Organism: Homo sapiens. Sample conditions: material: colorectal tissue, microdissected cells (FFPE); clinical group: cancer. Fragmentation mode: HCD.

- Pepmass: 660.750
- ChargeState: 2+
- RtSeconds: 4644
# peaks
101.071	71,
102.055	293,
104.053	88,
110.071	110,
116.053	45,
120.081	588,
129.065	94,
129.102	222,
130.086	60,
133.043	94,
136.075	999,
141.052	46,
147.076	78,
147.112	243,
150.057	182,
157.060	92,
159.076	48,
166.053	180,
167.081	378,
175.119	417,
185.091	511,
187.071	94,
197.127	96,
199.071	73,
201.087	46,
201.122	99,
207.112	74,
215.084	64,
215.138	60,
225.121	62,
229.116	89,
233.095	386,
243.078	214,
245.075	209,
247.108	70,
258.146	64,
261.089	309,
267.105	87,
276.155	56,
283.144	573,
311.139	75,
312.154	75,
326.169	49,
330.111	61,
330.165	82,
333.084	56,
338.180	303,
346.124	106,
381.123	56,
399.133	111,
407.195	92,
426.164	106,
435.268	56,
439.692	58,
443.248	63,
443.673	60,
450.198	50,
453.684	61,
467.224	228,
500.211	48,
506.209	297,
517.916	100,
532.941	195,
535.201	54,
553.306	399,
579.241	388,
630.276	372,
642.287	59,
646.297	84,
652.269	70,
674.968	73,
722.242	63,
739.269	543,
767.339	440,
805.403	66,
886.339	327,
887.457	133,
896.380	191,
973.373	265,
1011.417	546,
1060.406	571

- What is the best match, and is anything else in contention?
  1. EMSSFC[Carbamidomethyl]GDMEK	0.99

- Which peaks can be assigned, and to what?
  102.055 → a1
104.053 → immonium M
120.081 → immonium F
129.102 → y1-H2O
130.086 → y1-NH3
133.043 → immonium C(cam)
147.112 → y1
233.095 → a2
243.078 → b2-H2O
258.146 → y2-H2O
261.089 → b2
276.155 → y2
330.111 → b3-H2O
333.084 → int C[Carbamidomethyl]GD
407.195 → y3
443.673 → y7++
579.241 → y5
722.242 → y6-NH3
739.269 → y6
886.339 → y7
973.373 → y8
1060.406 → y9

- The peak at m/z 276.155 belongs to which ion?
  The signal at m/z 276.155 is annotated y2: the last 2 residues (EK), charge 1+.

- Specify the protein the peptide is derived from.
  Apoptosis inhibitor 5 (API5, Q9BZZ5), residues 292 to 302.

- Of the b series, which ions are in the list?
  b2.